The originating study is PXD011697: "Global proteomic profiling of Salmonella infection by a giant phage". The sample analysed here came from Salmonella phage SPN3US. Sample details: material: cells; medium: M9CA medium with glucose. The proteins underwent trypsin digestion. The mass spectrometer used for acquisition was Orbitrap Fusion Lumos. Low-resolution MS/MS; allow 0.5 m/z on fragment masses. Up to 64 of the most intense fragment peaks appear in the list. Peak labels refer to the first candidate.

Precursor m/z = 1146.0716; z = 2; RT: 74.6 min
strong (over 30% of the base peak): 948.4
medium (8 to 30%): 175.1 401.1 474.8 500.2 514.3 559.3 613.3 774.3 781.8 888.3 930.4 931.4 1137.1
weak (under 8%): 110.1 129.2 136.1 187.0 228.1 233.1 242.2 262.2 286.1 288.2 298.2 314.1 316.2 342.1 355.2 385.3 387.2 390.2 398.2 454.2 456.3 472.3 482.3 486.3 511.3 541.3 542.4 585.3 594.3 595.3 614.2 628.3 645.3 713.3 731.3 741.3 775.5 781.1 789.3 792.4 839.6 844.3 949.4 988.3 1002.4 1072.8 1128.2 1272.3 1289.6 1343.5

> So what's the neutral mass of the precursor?
2290.129 Da, i.e. (m/z − 1.00728) × 2.

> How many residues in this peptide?
19 amino acid residues.

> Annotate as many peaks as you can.
y1 +R 175.1 | y4 +IRD 559.3 | y7 +PYE 948.4 | y10 +PED 1289.6 | y10²⁺ 645.3 | b2 +VS 187.0 | b3 +E 316.2 | b4 +A 387.2 | b5 +L 500.2 | b6 +L 613.3 | b7 +Q 741.3 | b8 +F 888.3 | b9 +N 1002.4 | b12 +PED 1343.5 | y4-H2O 541.3 | y7-H2O 930.4 | y7-NH3 931.4 | b3-H2O 298.2 | b5-H2O 482.3 | a3 288.2 | a5 472.3 | a6 585.3 | a7 713.3 | parent-H2O²⁺ 1137.1 | immonium Y 136.1 | b6 M+1 614.2 | y7 M+1 949.4

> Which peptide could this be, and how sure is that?
VSEALLQFNPEDPYEIRDR (0.99)

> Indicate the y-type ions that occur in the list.
y1, y4, y7 and y10.

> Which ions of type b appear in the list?
b2, b3, b4, b5, b6, b7, b8, b9 and b12.

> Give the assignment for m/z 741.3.
The signal at m/z 741.3 is annotated b7: the first 7 residues (VSEALLQ), charge 1+.